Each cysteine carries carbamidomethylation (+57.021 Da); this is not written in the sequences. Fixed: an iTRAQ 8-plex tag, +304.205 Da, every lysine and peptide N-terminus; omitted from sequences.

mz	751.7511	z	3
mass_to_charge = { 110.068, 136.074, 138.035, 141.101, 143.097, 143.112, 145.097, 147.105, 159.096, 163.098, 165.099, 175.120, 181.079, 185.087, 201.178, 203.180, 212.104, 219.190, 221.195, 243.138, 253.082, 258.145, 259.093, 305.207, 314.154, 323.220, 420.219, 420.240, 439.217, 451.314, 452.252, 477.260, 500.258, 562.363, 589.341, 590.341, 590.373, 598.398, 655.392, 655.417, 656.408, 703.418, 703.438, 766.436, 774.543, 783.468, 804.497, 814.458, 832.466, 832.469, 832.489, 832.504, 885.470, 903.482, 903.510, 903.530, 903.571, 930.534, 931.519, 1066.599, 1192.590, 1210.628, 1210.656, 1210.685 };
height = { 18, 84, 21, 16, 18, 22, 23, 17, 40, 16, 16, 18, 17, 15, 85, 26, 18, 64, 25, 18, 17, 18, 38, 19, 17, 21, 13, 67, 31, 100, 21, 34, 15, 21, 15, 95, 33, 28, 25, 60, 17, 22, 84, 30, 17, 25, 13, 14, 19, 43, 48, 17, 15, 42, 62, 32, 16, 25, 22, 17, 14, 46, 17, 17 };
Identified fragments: 451.31 is y1, 598.40 is y2, 655.42 is y3, 783.47 is y4, 930.53 is y5, 832.47 is y12++, 420.24 is b1, 477.26 is b2, 590.34 is b3, 703.44 is b4, 832.47 is b5, 903.51 is b6, 1210.63 is b9, 766.44 is y4-NH3, 814.46 is b5-H2O, 258.15 is int(SGI), 136.07 is imm. Y
Peptide call: N(deam)GILEAYSGIFQGFK (99%)
Elemental formula: C91[13C]14H161N23[15N]2O29
Calculated mass: 2252.2302 Da
Error: +0.5 ppm
Explained intensity: 43%
Cleavages seen: 12 of 14
Observed mass: 2252.231 Da

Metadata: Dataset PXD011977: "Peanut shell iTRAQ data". This one is from Arachis hypogaea. Conditions of this sample: run type: fraction series; material: shell; extract: high-pH reversed-phase peptide fraction; itraq channels: mixed treatment conditions. Proteolysis: trypsin. Run on TripleTOF 5600.